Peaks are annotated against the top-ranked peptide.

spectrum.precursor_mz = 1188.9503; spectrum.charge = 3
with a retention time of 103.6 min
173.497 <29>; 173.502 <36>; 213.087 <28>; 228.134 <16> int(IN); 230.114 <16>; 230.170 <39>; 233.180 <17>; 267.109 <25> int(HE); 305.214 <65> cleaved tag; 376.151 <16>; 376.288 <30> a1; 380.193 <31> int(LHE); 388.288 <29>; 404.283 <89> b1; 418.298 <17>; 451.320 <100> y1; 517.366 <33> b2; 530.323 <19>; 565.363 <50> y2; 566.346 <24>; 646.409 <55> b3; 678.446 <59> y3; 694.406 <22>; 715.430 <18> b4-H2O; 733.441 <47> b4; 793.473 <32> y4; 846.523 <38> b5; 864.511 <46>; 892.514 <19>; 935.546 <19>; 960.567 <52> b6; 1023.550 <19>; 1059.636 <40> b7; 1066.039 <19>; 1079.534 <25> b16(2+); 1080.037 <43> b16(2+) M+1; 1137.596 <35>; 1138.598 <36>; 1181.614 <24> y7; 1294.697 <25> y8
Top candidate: [TMTpro]-VLESINVQMDEDTLHEILC[Carbamidomethyl]EVDLNK[TMTpro]
Reliability: 99%
Chemical formula: C141[13C]14H256N34[15N]4O52S2; Monoisotopic mass: 3563.8348 Da; Precursor mass error: -1.6 ppm; Bonds covered: 14 of 24; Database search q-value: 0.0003; Protein match: Glycerol-3-phosphate dehydrogenase, mitochondrial (Gpd2, P35571); Location: 651-675; Taxon: Rattus norvegicus; Observed mass: 3563.829 Da

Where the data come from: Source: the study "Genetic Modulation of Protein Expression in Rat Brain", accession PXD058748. Sample origin: Rattus norvegicus. Sample conditions: material: whole brain. The enzyme used for digestion was trypsin. The fragmentation method was HCD, and the measurements were made on Orbitrap Fusion.